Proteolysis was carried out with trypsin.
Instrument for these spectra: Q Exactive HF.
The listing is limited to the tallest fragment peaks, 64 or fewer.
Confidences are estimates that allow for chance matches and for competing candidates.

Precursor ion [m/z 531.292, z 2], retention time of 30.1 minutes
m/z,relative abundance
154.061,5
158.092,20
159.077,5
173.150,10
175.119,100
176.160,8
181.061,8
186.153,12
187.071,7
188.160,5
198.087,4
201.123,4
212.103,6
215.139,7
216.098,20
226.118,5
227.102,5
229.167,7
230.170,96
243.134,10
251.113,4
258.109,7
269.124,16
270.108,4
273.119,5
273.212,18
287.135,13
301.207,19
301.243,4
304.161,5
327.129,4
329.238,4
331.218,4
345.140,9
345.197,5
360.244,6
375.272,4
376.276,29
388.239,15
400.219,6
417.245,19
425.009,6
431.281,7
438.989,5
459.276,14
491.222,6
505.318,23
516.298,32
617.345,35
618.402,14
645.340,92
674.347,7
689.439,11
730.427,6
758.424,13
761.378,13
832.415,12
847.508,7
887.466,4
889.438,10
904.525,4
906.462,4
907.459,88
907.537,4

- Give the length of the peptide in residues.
  Number of residues: 8.

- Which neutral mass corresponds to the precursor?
  It is 1060.569 Da, since (m/z − 1.00728) × 2 gives that value.

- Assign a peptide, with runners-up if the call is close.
  [TMT6plex]-ASAGEIER (99%)

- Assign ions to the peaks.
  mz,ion
175.12,y1
304.16,y2
417.25,y3
674.35,y6
761.38,y7
301.21,b1
388.24,b2
459.28,b3
516.30,b4
645.34,b5
758.42,b6
887.47,b7
158.09,y1-NH3
287.14,y2-NH3
400.22,y3-NH3
273.21,a1
360.24,a2
431.28,a3
617.35,a5
730.43,a6
159.08,int. SA
187.07,int. GE
198.09,int. SAG-H2O
215.14,int. EI-CO
216.10,int. SAG
243.13,int. EI
258.11,int. AGE
345.14,int. SAGE
230.17,whole tag

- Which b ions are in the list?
  b1, b2, b3, b4, b5, b6 and b7.

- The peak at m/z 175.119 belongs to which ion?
  The identity of the m/z 175.119 peak is y1: the last residue (R), charge 1+.